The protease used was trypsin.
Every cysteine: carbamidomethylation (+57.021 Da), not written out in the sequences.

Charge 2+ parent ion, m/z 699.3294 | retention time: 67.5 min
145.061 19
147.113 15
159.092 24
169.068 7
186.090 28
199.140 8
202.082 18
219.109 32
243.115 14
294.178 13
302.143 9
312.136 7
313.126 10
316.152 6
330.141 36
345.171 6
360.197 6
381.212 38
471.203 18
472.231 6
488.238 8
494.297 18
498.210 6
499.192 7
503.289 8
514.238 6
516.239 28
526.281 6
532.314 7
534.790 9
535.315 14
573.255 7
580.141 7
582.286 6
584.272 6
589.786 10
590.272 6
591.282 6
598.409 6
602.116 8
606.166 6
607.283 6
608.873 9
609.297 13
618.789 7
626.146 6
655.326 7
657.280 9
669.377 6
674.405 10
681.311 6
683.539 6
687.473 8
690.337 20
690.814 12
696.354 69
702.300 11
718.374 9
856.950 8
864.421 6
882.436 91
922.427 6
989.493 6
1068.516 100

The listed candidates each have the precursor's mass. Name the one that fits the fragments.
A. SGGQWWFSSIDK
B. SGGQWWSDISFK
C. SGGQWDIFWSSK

The answer is B. How many b and y ions does each candidate match? 8 for A, 11 for B and 6 for C.

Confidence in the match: very strong, 99%
Marked peaks: 147.11: y(1), 294.18: y(2), 381.21: y(3), 494.30: y(4), 696.35: y(6), 882.44: y(7), 1068.52: y(8), 145.06: b(2), 202.08: b(3), 330.14: b(4), 702.30: b(6), 864.42: y(7)-18, 589.79: y(9)-18(2+), 590.27: y(9)-17(2+), 618.79: y(10)-17(2+), 498.21: b(5)-18, 499.19: b(5)-17, 690.81: precursor-17(2+), 316.15: int. SDI, 159.09: Imm-W